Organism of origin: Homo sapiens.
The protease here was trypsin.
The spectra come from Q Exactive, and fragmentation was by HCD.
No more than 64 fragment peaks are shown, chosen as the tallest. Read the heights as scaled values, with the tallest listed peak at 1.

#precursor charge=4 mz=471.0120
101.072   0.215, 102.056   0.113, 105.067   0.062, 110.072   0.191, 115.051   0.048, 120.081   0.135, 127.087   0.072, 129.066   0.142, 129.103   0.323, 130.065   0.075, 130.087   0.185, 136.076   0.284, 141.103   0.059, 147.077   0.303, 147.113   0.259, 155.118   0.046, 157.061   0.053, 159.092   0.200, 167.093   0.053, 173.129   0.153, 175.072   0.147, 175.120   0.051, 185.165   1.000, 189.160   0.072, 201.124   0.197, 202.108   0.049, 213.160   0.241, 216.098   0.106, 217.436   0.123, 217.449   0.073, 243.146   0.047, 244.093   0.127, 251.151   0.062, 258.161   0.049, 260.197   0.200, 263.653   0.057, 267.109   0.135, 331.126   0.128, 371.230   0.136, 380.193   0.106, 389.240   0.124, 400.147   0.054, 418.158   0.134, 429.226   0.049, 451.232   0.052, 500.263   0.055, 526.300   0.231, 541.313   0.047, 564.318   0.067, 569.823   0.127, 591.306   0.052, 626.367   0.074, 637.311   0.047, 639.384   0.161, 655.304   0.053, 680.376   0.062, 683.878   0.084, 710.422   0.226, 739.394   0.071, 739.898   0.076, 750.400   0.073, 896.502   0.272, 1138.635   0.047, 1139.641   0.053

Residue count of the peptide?
15 amino acid residues.

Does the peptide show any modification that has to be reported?
Yes. Modification entry: a diglycine remnant of ubiquitin on K8.

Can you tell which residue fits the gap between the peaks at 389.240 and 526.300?
Gap: 137.060 | Match: histidine (H) | Residue mass: 137.059

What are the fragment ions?
y1 147.113; y2 260.197; y3 389.240; y4 526.300; y4++ 263.653; y5 639.384; y6 710.422; y7 896.502; y8 1138.635; y8++ 569.823; y9++ 626.367; y10++ 683.878; b2 213.160; y1-H2O 129.103; y1-NH3 130.087; y3-H2O 371.230; y11-NH3++ 739.394; a2 185.165; internal SS-CO 147.077; internal SS-H2O 157.061; internal LS-CO 173.129; internal SS 175.072; internal LS 201.124; internal SQ 216.098; internal QD 244.093; internal LH 251.151; internal HE 267.109; internal SQD 331.126; internal LHE 380.193; internal SSQD 418.158; internal K[GG]W 429.226; internal ALHE 451.232; internal K[GG]WA 500.263; Imm-Q 101.072; Imm-E 102.056; Imm-H 110.072; Imm-W 159.092; y11-NH3++ isotope 739.898; y8 isotope 1139.641

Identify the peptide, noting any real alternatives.
VLSSQDIK[GG]WALHELK, near certain, 99%

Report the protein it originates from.
E3 ubiquitin-protein ligase RNF216 (RNF216, Q9NWF9), residues 384 to 398.